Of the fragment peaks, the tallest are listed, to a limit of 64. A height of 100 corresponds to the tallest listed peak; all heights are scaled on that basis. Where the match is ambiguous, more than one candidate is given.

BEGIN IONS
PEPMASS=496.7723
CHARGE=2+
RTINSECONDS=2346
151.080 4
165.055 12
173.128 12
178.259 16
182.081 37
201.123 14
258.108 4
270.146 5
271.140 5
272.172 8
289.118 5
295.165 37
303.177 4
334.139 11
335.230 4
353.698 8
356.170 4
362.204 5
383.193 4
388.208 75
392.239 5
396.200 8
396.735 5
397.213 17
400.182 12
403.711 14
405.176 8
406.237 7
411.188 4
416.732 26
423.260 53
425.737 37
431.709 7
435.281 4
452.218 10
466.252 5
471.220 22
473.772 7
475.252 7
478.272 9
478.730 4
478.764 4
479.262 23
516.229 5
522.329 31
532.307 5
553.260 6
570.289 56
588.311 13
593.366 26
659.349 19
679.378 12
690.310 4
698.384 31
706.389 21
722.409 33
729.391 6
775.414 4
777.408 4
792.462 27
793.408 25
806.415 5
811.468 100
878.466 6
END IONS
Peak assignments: 811.468 = b8, 570.289 = b6, 423.260 = y3, 182.081 = y1, 425.737 = y7++, 295.165 = y2, 722.409 = y6, 698.384 = b7, 522.329 = y4, 416.732 = y7-H2O++, 593.366 = y5, 471.220 = b5, 400.182 = b4, 406.237 = b8++, 553.260 = b6-NH3, 271.140 = b3, 258.108 = QE internal
Match: AAQEAVKLY
Est. probability: 0.99
Close rivals: nothing close
Modifications: none
Precursor mass error: -3.8 ppm
Matched intensity: 52%
Cleavages seen: 7 of 8
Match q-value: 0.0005
Protein match: Heterogeneous nuclear ribonucleoprotein Q (SYNCRIP, O60506)
Precursor neutral mass: 991.530 Da
Residues the ladder does not order: none
Likely also present: DAFADAVQR [z=2] - 303.177 = y2, 334.139 = b3, 405.176 = b4, 588.311 = y5, 659.349 = y6, 690.310 = b7, 806.415 = y7

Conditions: organism=Homo sapiens. Sample conditions: material: brain tumor tissue; clinical group: medulloblastoma; extract: HLA class I immunoprecipitation (W6/32). The spectra come from peptides that were not subjected to protease digestion. Mass spectrometer: Orbitrap Fusion Lumos. Fragmentation method: CID.